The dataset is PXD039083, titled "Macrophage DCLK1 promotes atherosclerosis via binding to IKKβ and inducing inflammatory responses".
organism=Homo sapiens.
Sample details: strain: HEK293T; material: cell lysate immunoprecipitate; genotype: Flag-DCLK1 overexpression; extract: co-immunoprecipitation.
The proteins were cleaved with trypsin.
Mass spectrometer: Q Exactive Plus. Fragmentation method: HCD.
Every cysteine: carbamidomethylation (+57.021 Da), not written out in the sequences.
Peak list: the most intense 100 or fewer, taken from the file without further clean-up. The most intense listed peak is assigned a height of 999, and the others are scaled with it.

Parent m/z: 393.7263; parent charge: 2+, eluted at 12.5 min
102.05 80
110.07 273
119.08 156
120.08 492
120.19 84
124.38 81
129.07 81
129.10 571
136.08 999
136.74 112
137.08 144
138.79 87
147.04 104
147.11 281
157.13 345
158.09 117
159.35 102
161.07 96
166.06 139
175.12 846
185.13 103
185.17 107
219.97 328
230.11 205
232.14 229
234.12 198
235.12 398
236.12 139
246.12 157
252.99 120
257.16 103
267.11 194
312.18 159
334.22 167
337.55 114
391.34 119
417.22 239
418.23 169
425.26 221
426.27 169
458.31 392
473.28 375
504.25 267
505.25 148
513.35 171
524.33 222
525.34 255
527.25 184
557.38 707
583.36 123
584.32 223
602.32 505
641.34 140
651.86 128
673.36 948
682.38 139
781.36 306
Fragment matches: 175.12 [y1 +R]; 232.14 [y2 +G]; 473.28 [y4 +QL]; 602.32 [y5 +E]; 673.36 [y6 +A]; 185.13 [b2 +LA]; 158.09 [y1-NH3]; 584.32 [y5-H2O]; 157.13 [a2]; 102.05 [E immonium]
Best hit: LAEQLGR - 0.95
Elemental formula: C33H59N11O11
Precursor error: -1.9 ppm
Bond coverage: 5 of 6